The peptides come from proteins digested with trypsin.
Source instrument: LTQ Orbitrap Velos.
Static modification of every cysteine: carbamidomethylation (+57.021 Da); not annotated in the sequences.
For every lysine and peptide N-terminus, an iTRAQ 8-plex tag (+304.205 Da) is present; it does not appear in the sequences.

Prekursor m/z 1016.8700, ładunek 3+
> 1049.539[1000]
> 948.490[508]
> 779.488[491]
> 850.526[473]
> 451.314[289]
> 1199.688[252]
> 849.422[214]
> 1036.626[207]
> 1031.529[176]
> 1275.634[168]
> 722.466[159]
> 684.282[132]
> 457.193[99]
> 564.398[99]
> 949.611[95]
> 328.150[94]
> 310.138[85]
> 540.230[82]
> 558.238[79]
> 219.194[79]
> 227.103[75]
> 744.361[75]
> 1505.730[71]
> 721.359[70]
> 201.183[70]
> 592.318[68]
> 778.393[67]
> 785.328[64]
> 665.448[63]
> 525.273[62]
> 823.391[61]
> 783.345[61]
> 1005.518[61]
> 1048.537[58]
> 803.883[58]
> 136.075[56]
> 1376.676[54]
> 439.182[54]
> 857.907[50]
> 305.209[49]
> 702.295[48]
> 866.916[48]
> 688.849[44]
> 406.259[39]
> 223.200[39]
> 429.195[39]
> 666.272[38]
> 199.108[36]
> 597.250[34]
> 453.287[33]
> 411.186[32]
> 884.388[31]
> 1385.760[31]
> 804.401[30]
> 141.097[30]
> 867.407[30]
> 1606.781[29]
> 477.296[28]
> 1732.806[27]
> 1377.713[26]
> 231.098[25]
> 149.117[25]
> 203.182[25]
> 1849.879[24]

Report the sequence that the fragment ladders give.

At charge 3+, a precursor m/z of 1016.8700 gives a neutral mass of 3047.588 Da.

y ions read from the C-terminal end; the starting point is water plus a proton (19.018):
y1 451.314: +432.296 = K(+304.21)
y2 564.398: +113.084 = L/I
y3 665.448: +101.050 = T
y4 722.466: +57.018 = G
y5 779.488: +57.022 = G
y6 850.526: +71.038 = A
y8 1036.626: +186.100 = a gap (could be S + V, in either order)
y9 1199.688: +163.062 = Y
The last y ion falls 1848.91 short of MH+, which corresponds to residues left unassigned

For the b series, read from the N-terminus and start from a proton (1.007):
b1 406.259: +405.252 = T with the terminal +304.21
b2 477.296: +71.037 = A
b3 592.318: +115.022 = D
b4 721.359: +129.041 = E
b5 778.393: +57.034 = G
b6 849.422: +71.029 = A
b7 948.490: +99.068 = V
b8 1049.539: +101.049 = T
b10 1275.634: +226.095 = a gap (could be E + P, in either order)
b11 1376.676: +101.042 = T
b12 1505.730: +129.054 = E
b13 1606.781: +101.051 = T

Joining the ladders at b 1606.781 and y 1199.688: 243.13 = a gap (could be R + S, in either order)

Putting the steps together: TADEGAVT[226.095 Da]TET[243.13 Da]Y[186.100 Da]AGGTLK. This is not a full sequence. Any L could be I.

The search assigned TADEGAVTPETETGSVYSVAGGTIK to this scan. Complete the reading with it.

226.095: PE, 226.095 by calculation
243.13: GSV, 243.122 by calculation
186.100: SV, 186.100 by calculation
Peptide mass: 3047.576 Da (calculated).

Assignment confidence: almost certain, 99%
Peak identities:
- y1, 451.31
- y2, 564.40
- y3, 665.45
- y4, 722.47
- y5, 779.49
- y6, 850.53
- y8, 1036.63
- y9, 1199.69
- b1, 406.26
- b2, 477.30
- b3, 592.32
- b4, 721.36
- b5, 778.39
- b6, 849.42
- b7, 948.49
- b8, 1049.54
- b10, 1275.63
- b11, 1376.68
- b12, 1505.73
- b13, 1606.78
- b16, 1849.88
- b8-H2O, 1031.53
- b15-H2O, 1732.81
- internal TP, 199.11
- internal PE, 227.10
- internal ET, 231.10
- internal TPE-H2O, 310.14
- internal TPE, 328.15
- internal TPET, 429.20
- internal PETE, 457.19
- internal PETET, 558.24
- immonium Y, 136.08
- tag ion, 305.21